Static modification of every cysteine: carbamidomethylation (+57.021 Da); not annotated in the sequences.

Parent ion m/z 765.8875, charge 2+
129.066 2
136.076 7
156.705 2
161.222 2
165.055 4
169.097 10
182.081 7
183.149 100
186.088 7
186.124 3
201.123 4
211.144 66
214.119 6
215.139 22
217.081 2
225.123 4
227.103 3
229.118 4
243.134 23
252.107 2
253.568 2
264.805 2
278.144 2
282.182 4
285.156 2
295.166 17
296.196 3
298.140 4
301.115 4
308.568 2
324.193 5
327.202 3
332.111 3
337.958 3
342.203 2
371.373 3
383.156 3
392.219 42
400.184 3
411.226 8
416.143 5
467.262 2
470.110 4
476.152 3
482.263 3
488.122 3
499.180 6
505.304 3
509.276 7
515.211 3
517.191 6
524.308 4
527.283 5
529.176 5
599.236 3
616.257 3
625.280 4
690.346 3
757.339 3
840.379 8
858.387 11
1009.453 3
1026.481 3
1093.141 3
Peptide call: EIVNADDTPALPIY - secure
PTMs: none; Formula: C69H107N15O24; Observed mass: 1529.760 Da
Annotated peaks:
136.076	imm(Y)
182.081	y1
215.139	a2
225.123	b2-H2O
243.134	b2
282.182	internal PAL
285.156	internal VNA
295.166	y2
301.115	internal NAD
324.193	b3-H2O
327.202	internal IVN
332.111	internal DDT
342.203	b3
392.219	y3
400.184	internal VNAD
416.143	internal NADD
505.304	y4
509.276	b5-H2O
527.283	b5
625.280	b6-NH3
757.339	b7
840.379	b8-H2O
858.387	b8
1009.453	b10-NH3
1026.481	b10

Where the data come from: Sample species: Caenorhabditis elegans. Sample details: strain: syp-4::ha(ie29); gfp::cosa-1(meIs8); genotype: HA-tagged SYP-4, GFP-tagged COSA-1; material: meiotic nuclei from germline; time: young adult (48 hours after L1); medium: peptone-enriched nematode growth medium with E. coli OP50; treatment: bait: anti-HA antibody (SYP-4::HA); extract: anti-HA immunoprecipitation, in-gel digestion. Protease for the digest: chymotrypsin.